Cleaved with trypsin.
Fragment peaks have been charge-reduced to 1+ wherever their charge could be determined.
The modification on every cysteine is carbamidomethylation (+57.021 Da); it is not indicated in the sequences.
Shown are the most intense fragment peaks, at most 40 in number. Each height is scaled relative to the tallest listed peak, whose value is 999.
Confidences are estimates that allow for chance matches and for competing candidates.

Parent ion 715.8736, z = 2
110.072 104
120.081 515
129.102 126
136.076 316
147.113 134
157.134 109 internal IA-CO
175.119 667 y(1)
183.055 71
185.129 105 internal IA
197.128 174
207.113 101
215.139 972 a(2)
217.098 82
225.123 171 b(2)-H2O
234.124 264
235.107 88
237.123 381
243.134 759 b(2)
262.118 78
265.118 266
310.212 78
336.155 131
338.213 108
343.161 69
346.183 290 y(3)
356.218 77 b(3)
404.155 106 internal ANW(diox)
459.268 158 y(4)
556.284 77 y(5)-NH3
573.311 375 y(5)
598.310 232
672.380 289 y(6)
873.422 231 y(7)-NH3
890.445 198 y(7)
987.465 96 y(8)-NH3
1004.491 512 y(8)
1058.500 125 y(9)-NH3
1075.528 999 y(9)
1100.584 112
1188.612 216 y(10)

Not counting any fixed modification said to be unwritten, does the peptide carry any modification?
Yes - dioxidation on W6.

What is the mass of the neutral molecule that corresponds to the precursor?
By the relation M = (m/z − 1.00728) × 2, M is 1429.733 Da.

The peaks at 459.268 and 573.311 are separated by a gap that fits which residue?
The spacing of 114.043 matches asparagine (N), whose residue mass is 114.043.

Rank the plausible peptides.
ELIANW(diox)VNLGNR
How sure: 90%
Alternatives: none found

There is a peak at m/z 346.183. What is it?
m/z 346.183 is identified as y(3), representing the last 3 residues (GNR), charge 1+.

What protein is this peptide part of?
methenyltetrahydrofolate cyclohydrolase (LOC118273948, A0A2H1VMW1, Spodoptera frugiperda), residues 52 to 63.